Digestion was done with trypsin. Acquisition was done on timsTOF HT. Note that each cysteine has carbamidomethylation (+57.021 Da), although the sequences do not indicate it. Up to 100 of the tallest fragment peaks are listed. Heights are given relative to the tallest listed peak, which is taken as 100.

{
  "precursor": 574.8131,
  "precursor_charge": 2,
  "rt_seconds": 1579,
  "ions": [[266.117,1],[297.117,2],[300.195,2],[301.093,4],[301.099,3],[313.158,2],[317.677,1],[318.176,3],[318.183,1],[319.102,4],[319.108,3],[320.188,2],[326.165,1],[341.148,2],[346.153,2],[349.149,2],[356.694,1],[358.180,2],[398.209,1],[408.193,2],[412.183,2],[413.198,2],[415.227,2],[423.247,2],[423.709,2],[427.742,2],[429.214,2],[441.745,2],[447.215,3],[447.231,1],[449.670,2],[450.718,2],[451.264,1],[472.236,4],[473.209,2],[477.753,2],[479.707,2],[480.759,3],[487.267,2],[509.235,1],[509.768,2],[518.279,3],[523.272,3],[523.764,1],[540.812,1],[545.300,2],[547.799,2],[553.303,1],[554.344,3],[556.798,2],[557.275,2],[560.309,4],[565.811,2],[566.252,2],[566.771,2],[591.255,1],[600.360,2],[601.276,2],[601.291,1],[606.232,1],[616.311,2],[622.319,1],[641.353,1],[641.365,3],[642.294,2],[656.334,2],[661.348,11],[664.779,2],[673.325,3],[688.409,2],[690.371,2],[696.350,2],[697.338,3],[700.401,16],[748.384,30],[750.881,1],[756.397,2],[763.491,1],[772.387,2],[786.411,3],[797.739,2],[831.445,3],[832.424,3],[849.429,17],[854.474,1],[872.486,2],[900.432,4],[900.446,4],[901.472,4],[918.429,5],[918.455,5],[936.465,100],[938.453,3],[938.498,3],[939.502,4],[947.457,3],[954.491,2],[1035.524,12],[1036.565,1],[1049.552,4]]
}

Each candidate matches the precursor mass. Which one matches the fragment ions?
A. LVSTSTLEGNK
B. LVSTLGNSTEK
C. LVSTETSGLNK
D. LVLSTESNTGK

LVSTSTLEGNK, labeled A. Count the b and y ions that match: 11 for A, 6 for B, 6 for C and 3 for D.

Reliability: 0.99
Annotated peaks: 300.195 = b3 | 318.176 = y3 | 429.214 = y4-H2O | 447.215 = y4 | 518.279 = y10^2 | 560.309 = y5 | 565.811 = parent-H2O^2 | 661.348 = y6 | 748.384 = y7 | 831.445 = b8 | 849.429 = y8 | 918.455 = y9-H2O | 936.465 = y9 | 1035.524 = y10